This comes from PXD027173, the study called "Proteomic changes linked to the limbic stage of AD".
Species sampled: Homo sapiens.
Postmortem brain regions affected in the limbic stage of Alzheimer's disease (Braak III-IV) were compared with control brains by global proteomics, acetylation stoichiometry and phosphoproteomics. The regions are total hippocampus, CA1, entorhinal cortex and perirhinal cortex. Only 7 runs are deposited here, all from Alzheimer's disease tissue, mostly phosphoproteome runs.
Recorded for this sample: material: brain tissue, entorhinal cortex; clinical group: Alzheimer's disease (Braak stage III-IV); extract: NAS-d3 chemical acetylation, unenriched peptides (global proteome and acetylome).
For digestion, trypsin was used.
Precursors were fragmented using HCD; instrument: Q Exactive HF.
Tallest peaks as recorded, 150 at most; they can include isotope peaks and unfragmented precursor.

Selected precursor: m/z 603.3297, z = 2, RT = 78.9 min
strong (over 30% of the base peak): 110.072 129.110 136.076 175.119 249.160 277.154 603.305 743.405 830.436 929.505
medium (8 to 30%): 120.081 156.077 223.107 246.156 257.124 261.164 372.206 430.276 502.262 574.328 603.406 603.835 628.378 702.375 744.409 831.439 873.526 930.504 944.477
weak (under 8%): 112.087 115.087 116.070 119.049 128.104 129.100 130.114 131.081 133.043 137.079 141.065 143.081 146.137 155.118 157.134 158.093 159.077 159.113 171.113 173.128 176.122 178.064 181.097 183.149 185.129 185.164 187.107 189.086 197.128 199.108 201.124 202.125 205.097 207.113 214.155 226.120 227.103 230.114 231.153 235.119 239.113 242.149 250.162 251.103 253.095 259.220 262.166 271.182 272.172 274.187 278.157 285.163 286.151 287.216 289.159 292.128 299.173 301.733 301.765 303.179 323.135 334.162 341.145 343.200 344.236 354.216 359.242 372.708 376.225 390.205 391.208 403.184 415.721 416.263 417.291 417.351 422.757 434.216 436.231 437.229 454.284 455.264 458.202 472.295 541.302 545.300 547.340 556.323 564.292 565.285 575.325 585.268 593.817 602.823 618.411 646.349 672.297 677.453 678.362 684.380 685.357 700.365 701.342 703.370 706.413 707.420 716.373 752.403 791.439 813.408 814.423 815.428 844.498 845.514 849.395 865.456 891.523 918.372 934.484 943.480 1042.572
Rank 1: YLVSPTEIQR
Match confidence: 99%
Modified residues: none
Molecular formula: C54H88N14O17
Mass error: -0.3 ppm
Explained intensity: 45%
Bonds covered: 8 of 9
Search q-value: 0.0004
Observed mass: 1204.645 Da
Annotated peaks: Imm-R-NH3 (112.087), Imm-Y (136.076), Imm-Y M+1 (137.079), y1-NH3 (158.093), VS-CO internal (159.113), PT-CO internal (171.113), y1 (175.119), y1 M+1 (176.122), PT-H2O internal (181.097), VS internal (187.107), PT internal (199.108), IQ-CO internal (214.155), IQ internal (242.149), a2 (249.160), a2 M+1 (250.162), b2 (277.154), b2 M+1 (278.157), y2-NH3 (286.151), y2 (303.179), y6^2+ (372.206), y6^2+ M+1 (372.708), b3 (376.225), y7^2+ (415.721), y3 (416.263), y4 (545.300), y5 (646.349), y6 (743.405), y6 M+1 (744.409), y7-NH3 (813.408), y7 (830.436), y7 M+1 (831.439), y8 (929.505), y8 M+1 (930.504)